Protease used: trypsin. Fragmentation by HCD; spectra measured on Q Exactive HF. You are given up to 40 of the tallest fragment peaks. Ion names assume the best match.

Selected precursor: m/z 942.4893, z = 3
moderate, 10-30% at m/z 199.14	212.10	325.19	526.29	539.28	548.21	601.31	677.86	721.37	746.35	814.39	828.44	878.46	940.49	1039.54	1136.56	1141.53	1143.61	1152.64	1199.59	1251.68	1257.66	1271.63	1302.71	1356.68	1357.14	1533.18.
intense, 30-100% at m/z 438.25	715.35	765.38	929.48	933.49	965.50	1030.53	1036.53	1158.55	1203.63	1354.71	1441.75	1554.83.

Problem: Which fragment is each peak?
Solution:
- 438.25: y4
- 601.31: y5 +Y
- 715.35: y6 +N
- 828.44: y7 +I
- 929.48: y8 +T
- 1030.53: y9 +T
- 1143.61: y10 +L
- 1257.66: y11 +N
- 1354.71: y12 +P
- 677.86: y12++
- 1441.75: y13 +S
- 721.37: y13++
- 1554.83: y14 +I
- 199.14: b2 +VV
- 746.35: b7
- 1158.55: b11
- 1271.63: b12 +I
- 933.49: y17-H2O++
- 212.10: int(PN)
- 325.19: int(PNL)
- 526.29: int(PVSEI)

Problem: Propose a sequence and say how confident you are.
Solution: VVGFNNDPVSEIISPNLTTINYPGHK
Assignment confidence: 99%
Likely also present: KNEISVNTSYFTNEYASLPEYQTK (3+), giving y4 539.28, y6 765.38, y7 878.46, y8 965.50, y9 1036.53, b10 1136.56, y10 1199.59